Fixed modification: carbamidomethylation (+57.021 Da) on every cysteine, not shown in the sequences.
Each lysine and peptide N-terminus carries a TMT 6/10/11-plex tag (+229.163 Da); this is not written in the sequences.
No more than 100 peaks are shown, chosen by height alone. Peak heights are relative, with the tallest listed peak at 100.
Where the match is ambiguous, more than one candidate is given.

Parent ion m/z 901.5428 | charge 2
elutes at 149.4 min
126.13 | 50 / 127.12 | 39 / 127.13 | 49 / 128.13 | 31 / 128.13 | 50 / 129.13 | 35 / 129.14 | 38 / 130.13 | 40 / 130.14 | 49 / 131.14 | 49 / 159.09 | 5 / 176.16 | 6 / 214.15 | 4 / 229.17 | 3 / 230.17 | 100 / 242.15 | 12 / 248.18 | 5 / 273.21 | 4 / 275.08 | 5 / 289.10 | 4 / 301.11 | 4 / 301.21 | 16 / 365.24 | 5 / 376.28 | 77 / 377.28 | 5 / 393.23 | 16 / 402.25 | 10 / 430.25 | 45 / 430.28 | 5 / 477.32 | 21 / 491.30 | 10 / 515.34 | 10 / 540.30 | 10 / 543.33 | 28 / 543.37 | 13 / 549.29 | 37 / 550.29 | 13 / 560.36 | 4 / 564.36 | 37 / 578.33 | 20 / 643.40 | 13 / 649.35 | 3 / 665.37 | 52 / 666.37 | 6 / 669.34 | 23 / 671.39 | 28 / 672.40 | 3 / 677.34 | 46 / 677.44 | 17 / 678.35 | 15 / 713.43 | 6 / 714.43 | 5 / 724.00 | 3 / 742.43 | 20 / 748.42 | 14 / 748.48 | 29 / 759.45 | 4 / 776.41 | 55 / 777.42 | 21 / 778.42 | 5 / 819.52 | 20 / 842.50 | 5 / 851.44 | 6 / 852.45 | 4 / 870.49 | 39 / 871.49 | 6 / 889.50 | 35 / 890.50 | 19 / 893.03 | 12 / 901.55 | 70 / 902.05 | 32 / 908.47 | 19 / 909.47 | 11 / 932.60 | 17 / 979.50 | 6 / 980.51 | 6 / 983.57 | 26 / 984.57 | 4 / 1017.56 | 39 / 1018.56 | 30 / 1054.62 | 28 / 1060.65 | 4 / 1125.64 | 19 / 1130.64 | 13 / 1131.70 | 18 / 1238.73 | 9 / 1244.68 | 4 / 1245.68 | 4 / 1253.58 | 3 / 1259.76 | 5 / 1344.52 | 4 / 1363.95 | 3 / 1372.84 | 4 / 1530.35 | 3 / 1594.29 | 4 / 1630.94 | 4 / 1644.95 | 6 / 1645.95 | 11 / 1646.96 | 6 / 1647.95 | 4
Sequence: AELQAQLAALSTK
Est. probability: 0.99
Modifications: only the fixed ones
Calculated monoisotopic mass: 1801.0715 Da
Precursor error: -0.2 ppm
Matched intensity: 60%
Bond coverage: 12 of 12
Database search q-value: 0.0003
Organism: Homo sapiens
Measured neutral mass: 1801.071 Da
Residues the ladder does not order: none
Explained peaks: tag reporter at 126.13; tag reporter at 127.12; tag reporter at 127.13; tag reporter at 128.13; tag reporter at 128.13; tag reporter at 129.13; tag reporter at 129.14; tag reporter at 130.13; tag reporter at 130.14; tag reporter at 131.14; internal-LQ-CO at 214.15; intact tag at 230.17; internal-LQ at 242.15; a1 at 273.21; b1 at 301.21; y1 at 376.28; y1 iso1 at 377.28; a2 at 402.25; b2 at 430.25; y2 at 477.32; a3 at 515.34; b3 at 543.33; y3 at 564.36; a4 at 643.40; b4 at 671.39; b4 iso1 at 672.40; y4 at 677.44; a5 at 714.43; b5 at 742.43; y5 at 748.48; y6 at 819.52; a6 at 842.50; b6 at 870.49; b6 iso1 at 871.49; prec-NH3^2 at 893.03; y7 at 932.60; b7 at 983.57; b7 iso1 at 984.57; b8 at 1054.62; y8 at 1060.65; b9 at 1125.64; y9 at 1131.70; b10 at 1238.73; y10 at 1259.76; y11 at 1372.84

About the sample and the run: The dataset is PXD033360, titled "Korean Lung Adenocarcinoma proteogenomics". Biological source: Homo sapiens. Recorded for this sample: material: lung tissue; clinical group: never-smoker lung adenocarcinoma without EGFR or ALK alteration; extract: tryptic peptides, high-pH reversed-phase fraction, global proteome; fraction: 12. Proteins were subjected to digestion with trypsin. Run on Q Exactive, fragmented with HCD.